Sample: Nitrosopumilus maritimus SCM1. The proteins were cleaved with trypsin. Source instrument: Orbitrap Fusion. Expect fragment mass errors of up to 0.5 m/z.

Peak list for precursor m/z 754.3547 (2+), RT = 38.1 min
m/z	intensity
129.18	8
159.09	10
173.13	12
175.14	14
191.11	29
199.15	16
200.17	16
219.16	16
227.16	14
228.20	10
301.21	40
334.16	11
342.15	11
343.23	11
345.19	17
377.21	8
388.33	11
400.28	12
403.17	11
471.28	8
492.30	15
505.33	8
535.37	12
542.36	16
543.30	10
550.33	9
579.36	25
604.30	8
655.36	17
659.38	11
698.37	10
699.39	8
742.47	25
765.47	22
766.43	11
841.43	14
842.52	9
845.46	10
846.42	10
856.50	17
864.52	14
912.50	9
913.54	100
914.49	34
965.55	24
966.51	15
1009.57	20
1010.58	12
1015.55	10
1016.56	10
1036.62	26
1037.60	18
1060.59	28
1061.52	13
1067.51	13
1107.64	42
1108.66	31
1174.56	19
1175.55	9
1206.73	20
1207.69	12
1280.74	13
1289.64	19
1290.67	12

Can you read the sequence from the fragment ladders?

For the precursor at m/z 754.3547 in charge state 2+, the neutral mass is 1506.695 Da.

Beginning at water plus a proton (19.018), read the y ions from the C-terminus:
y1 175.14: +156.12 = R
y3 345.19: +170.05 = a mass that would fit A + V, or G + L/I
y4 492.30: +147.11 = F
y5 579.36: +87.06 = S
y6 742.47: +163.11 = Y
y7 856.50: +114.03 = N
y8 913.54: +57.04 = G
y9 1060.59: +147.05 = F
y10 1174.56: +113.97 = N
y11 1289.64: +115.08 = D
Spacing between the final y ion and MH+: 218.06 = a mass that would fit A + F, or A + M(+15.99), or M + S

The b ladder begins at 1.007 (a proton) and is read from the N-terminus:
b2 219.16: +218.15 = a mass that would fit A + F, or A + M(+15.99), or M + S
b3 334.16: +115.00 = D

These singly charged ions give only part of the sequence: {218.15}DNFGNYSF{170.05}R.

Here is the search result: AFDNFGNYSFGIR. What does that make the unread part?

218.15 Da is AF, whose residues add up to 218.106.
170.05 Da is GI, whose residues add up to 170.106.
Its calculated mass is 1506.689 Da, and the precursor gives 1506.695.

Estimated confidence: 0.99
Peak annotations:
175.14,y1
345.19,y3
492.30,y4
579.36,y5
742.47,y6
856.50,y7
913.54,y8
1060.59,y9
1174.56,y10
1289.64,y11
219.16,b2
334.16,b3
912.50,b8-NH3
191.11,a2
914.49,y8+i
1061.52,y9+i
1175.55,y10+i
1290.67,y11+i